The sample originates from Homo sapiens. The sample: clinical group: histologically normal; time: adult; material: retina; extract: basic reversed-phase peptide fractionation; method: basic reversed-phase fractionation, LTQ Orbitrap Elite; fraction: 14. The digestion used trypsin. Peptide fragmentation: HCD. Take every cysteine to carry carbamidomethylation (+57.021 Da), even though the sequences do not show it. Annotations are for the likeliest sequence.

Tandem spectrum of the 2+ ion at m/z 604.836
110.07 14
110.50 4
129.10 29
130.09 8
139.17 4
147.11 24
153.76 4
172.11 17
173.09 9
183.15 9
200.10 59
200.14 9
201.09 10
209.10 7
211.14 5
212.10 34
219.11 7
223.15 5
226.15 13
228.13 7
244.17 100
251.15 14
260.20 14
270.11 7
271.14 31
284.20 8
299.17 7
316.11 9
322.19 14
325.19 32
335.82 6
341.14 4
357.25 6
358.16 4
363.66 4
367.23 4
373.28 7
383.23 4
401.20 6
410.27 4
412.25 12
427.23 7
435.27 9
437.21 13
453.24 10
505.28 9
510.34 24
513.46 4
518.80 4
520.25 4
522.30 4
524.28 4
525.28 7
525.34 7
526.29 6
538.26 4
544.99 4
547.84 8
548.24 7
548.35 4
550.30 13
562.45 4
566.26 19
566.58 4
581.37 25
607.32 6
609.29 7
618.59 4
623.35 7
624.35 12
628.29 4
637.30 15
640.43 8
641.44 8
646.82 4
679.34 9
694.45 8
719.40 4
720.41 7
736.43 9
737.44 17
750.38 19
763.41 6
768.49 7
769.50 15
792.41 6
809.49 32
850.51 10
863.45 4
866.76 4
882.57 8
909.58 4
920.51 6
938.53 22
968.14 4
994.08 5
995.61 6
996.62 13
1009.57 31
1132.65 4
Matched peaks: y1 (147.11), y2 (260.20), y3 (373.28), y4 (510.34), y5 (581.37), y6 (694.45), y7 (809.49), y8 (938.53), y9 (1009.57), y9++ (505.28), b2 (200.10), b3 (271.14), b6 (628.29), y1-H2O (129.10), y1-NH3 (130.09), a2 (172.11), internal AED (316.11), internal IAH (322.19), internal EDI (358.16), internal IAHI (435.27), internal DIAH (437.21), imm. H (110.07)
Rank 1: [Carbamyl]-GVAEDIAHILK (99%)
Chemical formula: C53H89N15O17
Calculated mass: 1207.6561 Da
Share of listed intensity explained: 37%
Backbone bonds with an ion: 9 of 10
From protein: Retinol-binding protein 3 (RBP3, P10745)
Protein's organism: Homo sapiens
Observed mass: 1207.657 Da
Order not fixed by the main ion series: G1-V2